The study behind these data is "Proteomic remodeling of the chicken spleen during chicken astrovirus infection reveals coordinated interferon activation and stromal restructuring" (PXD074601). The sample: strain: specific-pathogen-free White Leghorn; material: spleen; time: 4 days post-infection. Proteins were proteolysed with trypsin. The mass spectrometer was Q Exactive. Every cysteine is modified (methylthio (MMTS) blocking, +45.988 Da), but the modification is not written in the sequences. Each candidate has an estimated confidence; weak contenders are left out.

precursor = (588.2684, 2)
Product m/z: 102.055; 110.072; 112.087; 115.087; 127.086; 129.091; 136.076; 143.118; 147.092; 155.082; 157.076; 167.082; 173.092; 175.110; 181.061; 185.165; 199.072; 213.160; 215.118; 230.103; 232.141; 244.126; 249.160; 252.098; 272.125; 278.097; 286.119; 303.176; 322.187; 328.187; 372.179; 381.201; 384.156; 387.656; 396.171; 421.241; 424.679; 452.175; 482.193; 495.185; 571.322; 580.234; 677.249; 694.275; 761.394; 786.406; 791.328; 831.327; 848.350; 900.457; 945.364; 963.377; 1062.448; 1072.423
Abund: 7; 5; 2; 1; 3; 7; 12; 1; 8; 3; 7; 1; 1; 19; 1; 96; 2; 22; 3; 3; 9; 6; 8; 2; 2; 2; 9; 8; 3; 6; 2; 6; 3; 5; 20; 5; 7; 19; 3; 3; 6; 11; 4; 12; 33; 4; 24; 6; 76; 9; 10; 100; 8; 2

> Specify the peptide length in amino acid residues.
11 residues.

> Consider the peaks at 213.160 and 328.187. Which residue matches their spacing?
The distance between the peaks is 115.027, which fits the residue mass of aspartate (D), 115.027.

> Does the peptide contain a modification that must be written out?
Modifications to report: none.

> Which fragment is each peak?
963.377 (y9), 185.165 (a2), 848.350 (y8), 791.328 (y7), 213.160 (b2), 396.171 (y7(2+)), 452.175 (y4), 694.275 (y6), 580.234 (y5), 945.364 (y9-H2O), 232.141 (y2), 1062.448 (y10), 303.176 (y3), 424.679 (y8(2+)), 328.187 (b3), 831.327 (y8-NH3), 387.656 (y7-NH3(2+)), 677.249 (y6-NH3), 127.086 (internal GP-CO), 482.193 (y9(2+)), 155.082 (internal GP), 272.125 (internal VDG), 112.087 (Imm-R-NH3)

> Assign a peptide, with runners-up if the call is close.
{"LVDGPNQCAGR": "99%"}

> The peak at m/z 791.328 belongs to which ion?
m/z 791.328 is due to y7, that is, the last 7 residues (PNQCAGR), charge 1+.